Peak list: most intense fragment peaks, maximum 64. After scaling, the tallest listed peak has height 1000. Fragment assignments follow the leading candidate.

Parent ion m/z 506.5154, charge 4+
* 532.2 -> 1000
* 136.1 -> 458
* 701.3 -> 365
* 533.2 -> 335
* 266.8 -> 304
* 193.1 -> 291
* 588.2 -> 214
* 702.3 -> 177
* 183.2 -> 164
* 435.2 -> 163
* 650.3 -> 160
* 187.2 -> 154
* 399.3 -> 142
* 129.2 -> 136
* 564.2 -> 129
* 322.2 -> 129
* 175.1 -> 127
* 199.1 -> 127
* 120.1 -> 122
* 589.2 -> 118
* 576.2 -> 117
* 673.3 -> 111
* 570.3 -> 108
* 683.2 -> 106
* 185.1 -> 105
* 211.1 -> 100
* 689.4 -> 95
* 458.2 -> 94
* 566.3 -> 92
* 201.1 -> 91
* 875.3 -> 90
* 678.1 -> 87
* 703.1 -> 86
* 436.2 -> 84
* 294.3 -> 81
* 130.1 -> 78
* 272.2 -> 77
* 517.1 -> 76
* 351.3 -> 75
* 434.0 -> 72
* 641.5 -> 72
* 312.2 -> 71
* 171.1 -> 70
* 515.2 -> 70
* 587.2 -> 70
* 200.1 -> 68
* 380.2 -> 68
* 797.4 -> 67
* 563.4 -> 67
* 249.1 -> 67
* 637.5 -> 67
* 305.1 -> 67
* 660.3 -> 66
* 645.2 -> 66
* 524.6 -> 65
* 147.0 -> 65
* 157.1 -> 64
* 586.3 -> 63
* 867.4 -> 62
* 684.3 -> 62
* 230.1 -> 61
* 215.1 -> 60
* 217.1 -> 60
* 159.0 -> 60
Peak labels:
  175.1 y1
  322.2 y2
  435.2 y3
  532.2 y4
  266.8 y4(2+)
  517.1 b4
  588.2 b5
  701.3 b6
  351.3 b6(2+)
  157.1 y1-H2O
  305.1 y2-NH3
  249.1 b2-H2O
  683.2 b6-H2O
  867.4 b8-H2O
  566.3 b10-H2O(2+)
  673.3 a6
  570.3 b5-H2O or y9(2+)
  120.1 imm. F
  136.1 imm. Y
  533.2 y4 13C
  684.3 b6-H2O 13C
  702.3 b6 13C
Likeliest peptide: EHLHAIPSYTDNLPIFR
P(correct): 99%
Modifications: none | Explained intensity: 52% | Protein match: LD40415p (Dmel\CG14005, Q9VMM4) | Residues: 26-42 | Organism: Drosophila melanogaster

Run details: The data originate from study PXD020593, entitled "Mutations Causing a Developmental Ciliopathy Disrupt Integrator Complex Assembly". Species listed for the study: Drosophila melanogaster and Homo sapiens. Sample details: strain: S2. Protein cleavage by trypsin. Mass spectrometer: Orbitrap Fusion. MS2 resolution: low (0.5 m/z tolerance).